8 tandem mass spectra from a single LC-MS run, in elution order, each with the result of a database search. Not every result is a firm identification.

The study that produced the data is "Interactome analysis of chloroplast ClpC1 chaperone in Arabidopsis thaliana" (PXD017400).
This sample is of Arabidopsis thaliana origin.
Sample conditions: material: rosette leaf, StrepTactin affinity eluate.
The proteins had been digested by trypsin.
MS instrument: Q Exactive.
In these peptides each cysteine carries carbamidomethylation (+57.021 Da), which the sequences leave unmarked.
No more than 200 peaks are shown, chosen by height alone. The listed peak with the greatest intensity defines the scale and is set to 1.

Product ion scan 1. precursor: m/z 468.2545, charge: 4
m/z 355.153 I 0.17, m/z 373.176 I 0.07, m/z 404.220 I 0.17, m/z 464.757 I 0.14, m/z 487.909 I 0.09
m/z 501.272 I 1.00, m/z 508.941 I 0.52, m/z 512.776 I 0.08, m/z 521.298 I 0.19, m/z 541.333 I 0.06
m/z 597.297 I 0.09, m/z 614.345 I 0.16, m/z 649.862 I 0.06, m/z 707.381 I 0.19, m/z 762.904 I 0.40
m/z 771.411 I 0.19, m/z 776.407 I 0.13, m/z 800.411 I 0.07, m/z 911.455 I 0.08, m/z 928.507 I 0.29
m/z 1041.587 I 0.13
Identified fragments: 404.220 [y4] | 501.272 [y5 +P] | 614.345 [y6 +L] | 928.507 [y9 +GEK] | 464.757 [y9²⁺] | 1041.587 [y10 +I] | 521.298 [y10²⁺] | 649.862 [y12²⁺ +EK] | 707.381 [y13²⁺ +D] | 771.411 [y14²⁺ +Q] | 512.776 [y10-NH3²⁺] | 762.904 [y14-NH3²⁺]
Proposed sequence: NTIQDEKIGEKLPAADK
Conf.: almost certain
Calculated mass: 1868.9844 Da
Intensity explained: 70%
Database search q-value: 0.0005

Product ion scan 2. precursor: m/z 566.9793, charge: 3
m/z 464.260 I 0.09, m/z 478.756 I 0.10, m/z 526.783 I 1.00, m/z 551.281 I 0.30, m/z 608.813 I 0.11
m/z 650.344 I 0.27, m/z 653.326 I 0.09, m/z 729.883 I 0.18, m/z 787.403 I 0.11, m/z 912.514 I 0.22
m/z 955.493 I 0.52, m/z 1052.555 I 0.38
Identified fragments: 551.281 [y5] | 650.344 [y6 +V] | 787.403 [y7 +H] | 955.493 [y9 +PA] | 1052.555 [y10 +P] | 526.783 [y10²⁺] | 912.514 [b8]
Proposed sequence: KLIEYPPAHVSTSTR
Conf.: highly likely
Calculated mass: 1697.9101 Da
Intensity explained: 83%
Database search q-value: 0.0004

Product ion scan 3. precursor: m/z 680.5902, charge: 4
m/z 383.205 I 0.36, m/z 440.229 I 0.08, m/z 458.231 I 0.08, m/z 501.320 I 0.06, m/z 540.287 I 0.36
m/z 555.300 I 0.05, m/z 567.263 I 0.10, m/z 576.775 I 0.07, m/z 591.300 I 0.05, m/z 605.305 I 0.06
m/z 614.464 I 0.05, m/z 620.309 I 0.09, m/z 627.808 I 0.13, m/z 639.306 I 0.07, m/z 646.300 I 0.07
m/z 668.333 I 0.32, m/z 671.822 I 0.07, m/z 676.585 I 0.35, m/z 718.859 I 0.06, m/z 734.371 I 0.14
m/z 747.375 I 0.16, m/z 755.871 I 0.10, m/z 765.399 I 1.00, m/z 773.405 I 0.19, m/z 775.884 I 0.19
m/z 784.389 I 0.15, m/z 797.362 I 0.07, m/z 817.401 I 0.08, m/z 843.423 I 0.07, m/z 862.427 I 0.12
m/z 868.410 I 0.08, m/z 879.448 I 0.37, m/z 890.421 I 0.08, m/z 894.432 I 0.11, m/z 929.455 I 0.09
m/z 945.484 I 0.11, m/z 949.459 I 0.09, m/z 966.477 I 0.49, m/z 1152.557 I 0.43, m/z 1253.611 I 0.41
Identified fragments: 540.287 [y4] | 765.399 [y6 +PQ] | 383.205 [y6²⁺] | 879.448 [y7 +N] | 440.229 [y7²⁺] | 966.477 [y8 +S] | 1152.557 [y9 +W] | 576.775 [y9²⁺] | 1253.611 [y10 +T] | 755.871 [y13²⁺ +GSI] | 929.455 [y16²⁺ +AEF] | 734.371 [y19³⁺ +TNK] | 620.309 [b6] | 605.305 [b11²⁺] | 784.389 [b15²⁺] | 747.375 [y6-H2O] | 862.427 [y7-NH3] | 949.459 [y8-NH3] | 718.859 [y12-NH3²⁺] | 458.231 [b9-H2O²⁺] | 668.333 [b13-H2O²⁺] | 775.884 [b15-NH3²⁺] | 868.410 [b16-H2O²⁺]
Proposed sequence: KGVSM(ox)TNKAEFGSITWSNPQHEVR
Conf.: highly likely
Calculated mass: 2718.3184 Da
Intensity explained: 75%
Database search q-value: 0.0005

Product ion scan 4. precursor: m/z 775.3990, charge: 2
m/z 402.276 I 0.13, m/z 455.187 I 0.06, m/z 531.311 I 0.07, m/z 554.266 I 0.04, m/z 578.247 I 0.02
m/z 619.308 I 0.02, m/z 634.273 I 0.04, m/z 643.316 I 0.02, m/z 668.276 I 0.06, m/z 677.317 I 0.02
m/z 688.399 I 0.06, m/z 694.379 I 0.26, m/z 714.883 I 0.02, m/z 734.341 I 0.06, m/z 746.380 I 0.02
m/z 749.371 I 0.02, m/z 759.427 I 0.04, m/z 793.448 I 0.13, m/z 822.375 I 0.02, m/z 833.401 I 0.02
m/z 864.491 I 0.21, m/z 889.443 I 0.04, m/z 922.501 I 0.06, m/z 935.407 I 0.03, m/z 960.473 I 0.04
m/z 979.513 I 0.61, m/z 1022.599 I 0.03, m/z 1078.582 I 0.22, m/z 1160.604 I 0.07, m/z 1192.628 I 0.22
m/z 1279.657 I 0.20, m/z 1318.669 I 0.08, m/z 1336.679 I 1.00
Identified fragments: 402.276 [y4] | 531.311 [y5 +E] | 694.379 [y6 +Y] | 793.448 [y7 +V] | 864.491 [y8 +A] | 979.513 [y9 +D] | 1078.582 [y10 +V] | 1192.628 [y11 +N] | 1279.657 [y12 +S] | 1336.679 [y13 +G] | 1318.669 [y13-H2O] | 455.187 [b5-NH3]
Proposed sequence: NVGSNVDAVYEVGVK
Conf.: almost certain
Calculated mass: 1548.7784 Da
Intensity explained: 81%
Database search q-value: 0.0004

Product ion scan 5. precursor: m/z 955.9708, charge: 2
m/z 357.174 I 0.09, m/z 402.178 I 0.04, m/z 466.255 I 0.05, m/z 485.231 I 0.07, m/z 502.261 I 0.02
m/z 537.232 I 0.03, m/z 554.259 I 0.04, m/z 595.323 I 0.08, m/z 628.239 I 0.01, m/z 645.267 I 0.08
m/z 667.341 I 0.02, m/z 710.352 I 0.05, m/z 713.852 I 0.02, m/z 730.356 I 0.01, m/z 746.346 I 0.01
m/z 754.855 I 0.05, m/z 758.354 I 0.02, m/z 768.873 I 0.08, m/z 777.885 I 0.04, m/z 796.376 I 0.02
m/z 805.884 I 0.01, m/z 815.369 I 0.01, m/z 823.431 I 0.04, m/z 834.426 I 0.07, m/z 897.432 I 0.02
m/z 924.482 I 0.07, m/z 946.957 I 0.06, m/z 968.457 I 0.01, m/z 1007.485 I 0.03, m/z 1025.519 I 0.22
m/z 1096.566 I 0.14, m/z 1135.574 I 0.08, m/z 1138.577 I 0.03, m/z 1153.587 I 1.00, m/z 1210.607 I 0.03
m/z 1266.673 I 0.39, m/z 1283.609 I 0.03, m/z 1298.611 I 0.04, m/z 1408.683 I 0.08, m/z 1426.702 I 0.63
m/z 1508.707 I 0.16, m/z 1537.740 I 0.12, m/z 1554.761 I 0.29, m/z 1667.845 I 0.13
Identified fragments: 1025.519 [y8] | 1153.587 [y9 +Q] | 1210.607 [y10 +G] | 1554.761 [y13 +SKE] | 777.885 [y13²⁺] | 357.174 [b3 +NIE] | 758.354 [b7] | 1007.485 [y8-H2O] | 1135.574 [y9-H2O] | 1537.740 [y13-NH3] | 768.873 [y13-H2O²⁺] | 946.957 [precursor-H2O²⁺]
Proposed sequence: NIESKEGQGEEYIKMR
Conf.: highly likely
Other possibilities: NEISKEGQGEEYIKMR [less likely]
Calculated mass: 1909.9204 Da
Intensity explained: 45%
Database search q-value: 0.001

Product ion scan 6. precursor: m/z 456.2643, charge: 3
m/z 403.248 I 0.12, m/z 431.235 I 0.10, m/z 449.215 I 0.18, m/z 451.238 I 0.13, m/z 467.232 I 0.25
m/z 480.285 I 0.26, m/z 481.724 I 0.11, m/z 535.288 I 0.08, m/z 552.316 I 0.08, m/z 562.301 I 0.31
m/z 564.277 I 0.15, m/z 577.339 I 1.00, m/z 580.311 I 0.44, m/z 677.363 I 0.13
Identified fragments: 480.285 [y4] | 577.339 [y5 +P] | 467.232 [b4] | 580.311 [b5 +L] | 677.363 [b6 +P] | 449.215 [b4-H2O] | 562.301 [b5-H2O] | 552.316 [a5] | 431.235 [int(PSVF)]
Proposed sequence: IDHTLPLPSVFK
Conf.: highly likely
Calculated mass: 1365.7656 Da
Intensity explained: 83%
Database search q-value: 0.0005

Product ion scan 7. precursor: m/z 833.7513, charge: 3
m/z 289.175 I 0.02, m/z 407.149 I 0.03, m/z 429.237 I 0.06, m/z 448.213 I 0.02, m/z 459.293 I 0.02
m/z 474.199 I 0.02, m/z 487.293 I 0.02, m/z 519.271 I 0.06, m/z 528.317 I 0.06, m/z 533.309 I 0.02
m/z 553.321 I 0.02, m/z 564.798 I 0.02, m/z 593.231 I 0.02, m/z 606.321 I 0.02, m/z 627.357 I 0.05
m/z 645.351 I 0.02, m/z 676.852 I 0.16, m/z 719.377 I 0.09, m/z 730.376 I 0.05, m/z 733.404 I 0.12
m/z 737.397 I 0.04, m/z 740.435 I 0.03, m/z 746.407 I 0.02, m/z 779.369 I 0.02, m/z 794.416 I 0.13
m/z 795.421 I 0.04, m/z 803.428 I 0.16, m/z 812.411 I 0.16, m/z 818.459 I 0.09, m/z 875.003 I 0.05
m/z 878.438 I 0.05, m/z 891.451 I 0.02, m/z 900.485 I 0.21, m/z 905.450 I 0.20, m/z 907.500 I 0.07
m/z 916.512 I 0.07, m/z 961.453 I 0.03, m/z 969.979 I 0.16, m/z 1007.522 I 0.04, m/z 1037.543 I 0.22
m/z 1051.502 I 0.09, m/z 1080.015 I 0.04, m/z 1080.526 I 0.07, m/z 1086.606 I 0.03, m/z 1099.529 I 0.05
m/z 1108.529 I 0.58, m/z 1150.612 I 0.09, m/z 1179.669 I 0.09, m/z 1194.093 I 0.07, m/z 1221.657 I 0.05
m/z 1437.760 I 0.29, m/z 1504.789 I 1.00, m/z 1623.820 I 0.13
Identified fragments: 528.317 [y6] | 730.376 [y8 +SD] | 900.485 [y10 +GI] | 1037.543 [y11 +H] | 519.271 [y11²⁺] | 1150.612 [y12 +L] | 1221.657 [y13 +A] | 1437.760 [y15 +SE] | 719.377 [y15²⁺] | 1623.820 [y16 +W] | 812.411 [y16²⁺] | 905.450 [y17²⁺ +W] | 969.979 [y18²⁺ +E] | 1051.502 [y19²⁺ +Y] | 1080.015 [y20²⁺ +G] | 1108.529 [y21²⁺ +G] | 961.453 [y18-NH3²⁺] | 1099.529 [y21-H2O²⁺] | 474.199 [int(WSEA)]
Proposed sequence: LGIGGYEWWSEALHGISDVGPGAK
Conf.: almost certain
Calculated mass: 2498.2230 Da
Intensity explained: 48%
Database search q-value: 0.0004

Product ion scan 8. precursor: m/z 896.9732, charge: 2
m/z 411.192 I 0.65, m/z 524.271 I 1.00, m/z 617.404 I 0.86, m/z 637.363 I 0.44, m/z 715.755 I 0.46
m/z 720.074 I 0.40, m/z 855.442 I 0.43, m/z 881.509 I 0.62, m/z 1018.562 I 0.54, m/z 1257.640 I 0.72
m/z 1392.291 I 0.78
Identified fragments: 617.404 [y5] | 881.509 [y7 +TY] | 1257.640 [y10 +DNF]
Proposed sequence: FGLFADNFTYPFLLK
Conf.: about even